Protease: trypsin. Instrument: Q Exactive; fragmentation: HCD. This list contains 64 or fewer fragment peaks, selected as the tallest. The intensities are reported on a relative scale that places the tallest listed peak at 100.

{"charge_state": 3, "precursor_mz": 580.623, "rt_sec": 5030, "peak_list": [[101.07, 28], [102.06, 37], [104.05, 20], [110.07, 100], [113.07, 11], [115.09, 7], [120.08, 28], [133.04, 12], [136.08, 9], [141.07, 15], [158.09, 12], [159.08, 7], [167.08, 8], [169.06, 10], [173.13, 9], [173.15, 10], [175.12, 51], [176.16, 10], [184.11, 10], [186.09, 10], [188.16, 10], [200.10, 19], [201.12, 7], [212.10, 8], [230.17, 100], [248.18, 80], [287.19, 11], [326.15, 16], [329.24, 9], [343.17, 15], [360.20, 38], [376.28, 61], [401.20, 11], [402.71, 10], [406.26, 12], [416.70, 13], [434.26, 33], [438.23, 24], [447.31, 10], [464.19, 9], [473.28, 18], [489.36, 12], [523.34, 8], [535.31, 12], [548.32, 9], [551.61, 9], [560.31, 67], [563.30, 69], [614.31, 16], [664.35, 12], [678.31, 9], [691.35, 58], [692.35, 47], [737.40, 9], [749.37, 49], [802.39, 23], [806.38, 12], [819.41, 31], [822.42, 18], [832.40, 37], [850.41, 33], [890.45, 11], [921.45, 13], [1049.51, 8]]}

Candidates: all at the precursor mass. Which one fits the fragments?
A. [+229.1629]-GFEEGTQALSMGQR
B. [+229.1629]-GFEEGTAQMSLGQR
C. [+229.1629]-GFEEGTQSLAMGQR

Option B, [+229.1629]-GFEEGTAQMSLGQR. For the b and y ions, the match counts are 11 for A, 15 for B and 9 for C.

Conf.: 0.99
Peak labels:
101.07	imm Q
102.06	imm E
104.05	imm M
120.08	imm F
141.07	internal GT-H2O
158.09	y1-NH3
159.08	internal GT
173.13	internal SL-CO
175.12	y1
186.09	internal GQ
200.10	internal AQ
201.12	internal SL
230.17	tag ion
287.19	b1
343.17	y3-NH3
360.20	y3
401.20	y7-H2O²⁺
406.26	a2
434.26	b2
473.28	y4
535.31	a3
560.31	y5
563.30	b3
664.35	a4
691.35	y6
692.35	b4
749.37	b5
802.39	y7-NH3
819.41	y7
822.42	a6
832.40	b6-H2O
850.41	b6
890.45	y8
921.45	b7
1049.51	b8